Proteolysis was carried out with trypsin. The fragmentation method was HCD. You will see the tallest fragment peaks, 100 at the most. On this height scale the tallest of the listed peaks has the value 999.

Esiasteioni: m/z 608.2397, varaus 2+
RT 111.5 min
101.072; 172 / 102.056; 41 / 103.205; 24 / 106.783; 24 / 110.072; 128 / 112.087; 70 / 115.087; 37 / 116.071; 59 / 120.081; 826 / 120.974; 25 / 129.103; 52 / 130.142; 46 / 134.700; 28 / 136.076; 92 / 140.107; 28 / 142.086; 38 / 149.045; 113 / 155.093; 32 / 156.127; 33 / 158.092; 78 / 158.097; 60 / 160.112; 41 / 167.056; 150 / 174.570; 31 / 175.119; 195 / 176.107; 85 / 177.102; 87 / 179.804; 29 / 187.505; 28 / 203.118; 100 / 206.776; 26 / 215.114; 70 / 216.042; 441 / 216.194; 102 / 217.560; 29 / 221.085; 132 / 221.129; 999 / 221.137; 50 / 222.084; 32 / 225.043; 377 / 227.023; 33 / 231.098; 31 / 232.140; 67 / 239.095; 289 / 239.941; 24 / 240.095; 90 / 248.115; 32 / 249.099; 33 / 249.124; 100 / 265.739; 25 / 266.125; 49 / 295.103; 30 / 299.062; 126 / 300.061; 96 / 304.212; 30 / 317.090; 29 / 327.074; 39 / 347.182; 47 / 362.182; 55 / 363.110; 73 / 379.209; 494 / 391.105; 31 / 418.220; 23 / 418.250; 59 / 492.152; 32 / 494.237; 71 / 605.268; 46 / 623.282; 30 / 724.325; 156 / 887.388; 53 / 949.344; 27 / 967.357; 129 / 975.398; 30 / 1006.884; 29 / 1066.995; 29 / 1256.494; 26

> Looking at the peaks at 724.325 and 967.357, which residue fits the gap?
The distance between the peaks is 243.032, which fits the residue mass of tyrosine (Y) with phosphorylation, 243.030.

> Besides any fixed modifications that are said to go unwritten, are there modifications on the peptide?
Yes. The peptide carries the following: phosphorylation on Y3.

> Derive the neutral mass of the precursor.
Neutral mass: 1214.465 Da; formula: (m/z − 1.00728) × 2.

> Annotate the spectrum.
175.119 → y1 +R
232.140 → y2 +G
379.209 → y3 +F
494.237 → y4 +D
623.282 → y5 +E
724.325 → y6 +T
967.357 → y7 +Y[Phospho]
249.124 → b2 +TF
492.152 → b3 +Y[Phospho]
158.092 → y1-NH3
215.114 → y2-NH3
362.182 → y3-NH3
605.268 → y5-H2O
949.344 → y7-H2O
221.129 → a2
231.098 → TE internal
363.110 → FY[Phospho]-CO internal
391.105 → FY[Phospho] internal
102.056 → Imm-E
112.087 → Imm-R-NH3
120.081 → Imm-F
136.076 → Imm-Y
216.042 → Imm-Y(ph)

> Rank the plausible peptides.
1) TFY[Phospho]TEDFGR [99%]